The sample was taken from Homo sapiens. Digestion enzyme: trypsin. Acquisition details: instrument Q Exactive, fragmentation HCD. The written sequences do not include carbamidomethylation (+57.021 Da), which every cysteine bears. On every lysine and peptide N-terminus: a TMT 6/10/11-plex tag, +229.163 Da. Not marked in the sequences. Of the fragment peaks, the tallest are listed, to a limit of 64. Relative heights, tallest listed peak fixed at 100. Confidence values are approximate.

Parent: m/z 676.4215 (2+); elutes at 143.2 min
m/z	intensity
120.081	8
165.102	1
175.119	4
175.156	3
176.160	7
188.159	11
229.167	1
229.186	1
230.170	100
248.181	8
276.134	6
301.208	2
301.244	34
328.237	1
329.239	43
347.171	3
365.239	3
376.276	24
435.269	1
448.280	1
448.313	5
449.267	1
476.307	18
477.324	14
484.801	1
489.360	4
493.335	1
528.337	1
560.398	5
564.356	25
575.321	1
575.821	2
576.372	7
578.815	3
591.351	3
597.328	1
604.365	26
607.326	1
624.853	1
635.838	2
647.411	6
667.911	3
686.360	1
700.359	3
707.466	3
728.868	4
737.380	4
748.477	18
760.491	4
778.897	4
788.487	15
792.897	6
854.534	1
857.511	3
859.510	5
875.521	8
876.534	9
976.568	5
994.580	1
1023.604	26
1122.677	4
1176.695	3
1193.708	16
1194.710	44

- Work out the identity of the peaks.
  120.081 -> F immonium; 230.170 -> tag ion; 276.134 -> internal FQ; 301.244 -> a1; 329.239 -> b1; 347.171 -> internal FQA; 376.276 -> y1; 448.313 -> a2; 476.307 -> b2; 477.324 -> y2; 564.356 -> y3; 576.372 -> a3; 604.365 -> b3; 667.911 -> precursor-NH3(2+); 748.477 -> y5; 760.491 -> a5; 788.487 -> b5; 857.511 -> b6-H2O; 859.510 -> y6-NH3; 875.521 -> b6; 876.534 -> y6; 976.568 -> b7; 1023.604 -> y7

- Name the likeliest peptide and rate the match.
  - VFQALSTK 0.99